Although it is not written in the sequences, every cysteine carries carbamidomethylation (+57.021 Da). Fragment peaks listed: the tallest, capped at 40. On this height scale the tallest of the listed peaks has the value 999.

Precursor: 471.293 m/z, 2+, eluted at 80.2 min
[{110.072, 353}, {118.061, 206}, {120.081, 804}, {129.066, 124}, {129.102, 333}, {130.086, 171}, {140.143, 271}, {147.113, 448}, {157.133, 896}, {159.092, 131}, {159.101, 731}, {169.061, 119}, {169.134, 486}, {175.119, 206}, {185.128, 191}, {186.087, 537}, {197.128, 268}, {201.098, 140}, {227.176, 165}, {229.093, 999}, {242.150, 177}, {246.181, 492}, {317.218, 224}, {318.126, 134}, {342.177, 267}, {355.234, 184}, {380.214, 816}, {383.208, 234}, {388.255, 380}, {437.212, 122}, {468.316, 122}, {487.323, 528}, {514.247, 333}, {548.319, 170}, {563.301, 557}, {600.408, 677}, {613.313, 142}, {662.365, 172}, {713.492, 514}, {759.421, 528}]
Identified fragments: y1 +K at 147.11; y2 +V at 246.18; y3 +A at 317.22; y4 +A at 388.26; y5 +V at 487.32; y6 +L at 600.41; y7 +L at 713.49; b2 +[+43.0058]-GQ at 229.09; b3 +L at 342.18; y1-H2O at 129.10; y1-NH3 at 130.09; a2 at 201.10; int VAA at 242.15; int QLL at 355.23
Interpretation: [+43.0058]-GQLLVAAVK 85% or something else 15%
Elemental formula: C42H76N12O12 | Share of listed intensity explained: 39% | Backbone bonds with an ion: 7 of 8 | Order taken from the database: G1-Q2

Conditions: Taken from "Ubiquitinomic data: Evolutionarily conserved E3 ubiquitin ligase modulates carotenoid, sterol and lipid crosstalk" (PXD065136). Sampled organism(s): Phaffia rhodozyma. Sample details: strain: CBS 6938; genotype: wild type; material: cells; time: 12 h culture; extract: K-ε-GG ubiquitin remnant peptide enrichment. Proteins were cut into peptides with trypsin. Recorded with HCD fragmentation (instrument: Q Exactive HF-X).